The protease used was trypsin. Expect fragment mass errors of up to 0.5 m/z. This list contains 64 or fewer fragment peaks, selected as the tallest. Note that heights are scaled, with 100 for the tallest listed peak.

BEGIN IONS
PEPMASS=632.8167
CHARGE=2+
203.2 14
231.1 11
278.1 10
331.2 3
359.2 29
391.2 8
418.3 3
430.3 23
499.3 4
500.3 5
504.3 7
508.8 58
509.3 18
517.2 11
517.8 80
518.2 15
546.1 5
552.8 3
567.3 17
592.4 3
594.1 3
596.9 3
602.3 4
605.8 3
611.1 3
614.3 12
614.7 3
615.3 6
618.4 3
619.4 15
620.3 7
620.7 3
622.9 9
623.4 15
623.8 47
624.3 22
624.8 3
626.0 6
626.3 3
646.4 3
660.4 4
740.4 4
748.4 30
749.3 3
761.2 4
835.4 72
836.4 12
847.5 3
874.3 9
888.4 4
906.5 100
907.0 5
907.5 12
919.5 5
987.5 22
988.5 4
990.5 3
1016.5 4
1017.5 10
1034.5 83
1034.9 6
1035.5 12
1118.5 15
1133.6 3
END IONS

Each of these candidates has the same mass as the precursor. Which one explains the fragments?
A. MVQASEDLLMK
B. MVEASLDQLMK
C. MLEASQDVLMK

A
Matched b and y ions: 21 for A, 11 for B and 9 for C.

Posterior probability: 99%
Explained peaks:
278.1 → y2
391.2 → y3
504.3 → y4
619.4 → y5
748.4 → y6
835.4 → y7
418.3 → y7++
906.5 → y8
1034.5 → y9
517.8 → y9++
1133.6 → y10
567.3 → y10++
231.1 → b2
359.2 → b3
430.3 → b4
517.2 → b5
646.4 → b6
761.2 → b7
874.3 → b8
987.5 → b9
1118.5 → b10
602.3 → y5-NH3
888.4 → y8-H2O
1016.5 → y9-H2O
1017.5 → y9-NH3
508.8 → y9-H2O++
499.3 → b5-H2O
500.3 → b5-NH3
203.2 → a2
331.2 → a3
618.4 → a6
623.8 → precursor-H2O++
620.3 → y5 isotope
749.3 → y6 isotope
836.4 → y7 isotope
988.5 → b9 isotope